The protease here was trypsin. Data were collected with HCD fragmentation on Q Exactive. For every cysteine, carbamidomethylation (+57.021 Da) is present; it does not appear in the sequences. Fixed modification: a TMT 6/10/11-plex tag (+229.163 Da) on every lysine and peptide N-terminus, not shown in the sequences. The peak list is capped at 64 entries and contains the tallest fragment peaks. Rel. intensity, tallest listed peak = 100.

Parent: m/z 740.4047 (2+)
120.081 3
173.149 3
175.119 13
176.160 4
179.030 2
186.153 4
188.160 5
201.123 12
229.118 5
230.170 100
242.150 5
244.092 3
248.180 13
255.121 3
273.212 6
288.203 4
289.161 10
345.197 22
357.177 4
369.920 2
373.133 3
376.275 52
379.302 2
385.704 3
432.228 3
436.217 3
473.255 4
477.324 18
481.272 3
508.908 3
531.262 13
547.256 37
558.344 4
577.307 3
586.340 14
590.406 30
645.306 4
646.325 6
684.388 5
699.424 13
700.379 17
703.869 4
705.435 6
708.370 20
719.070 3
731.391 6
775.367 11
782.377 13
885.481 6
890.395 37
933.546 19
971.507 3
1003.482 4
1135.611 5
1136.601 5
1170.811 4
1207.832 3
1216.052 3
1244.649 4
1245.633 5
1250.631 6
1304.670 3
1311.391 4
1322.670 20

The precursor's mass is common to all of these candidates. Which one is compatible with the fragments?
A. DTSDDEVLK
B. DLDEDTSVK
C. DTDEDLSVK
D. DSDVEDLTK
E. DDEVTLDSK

(D)
The matched b and y ions number 3 for A, 3 for B, 3 for C, 13 for D and 3 for E.

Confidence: fairly confident, 90%
Explained peaks: tag ion at 230.170 | b1 at 345.197 | y1 at 376.275 | b2 at 432.228 | y2 at 477.324 | b3 at 547.256 | y3 at 590.406 | b4 at 646.325 | y4 at 705.435 | prec-H2O++ at 731.391 | b5 at 775.367 | b6 at 890.395 | y6 at 933.546 | b7 at 1003.482 | y8 at 1135.611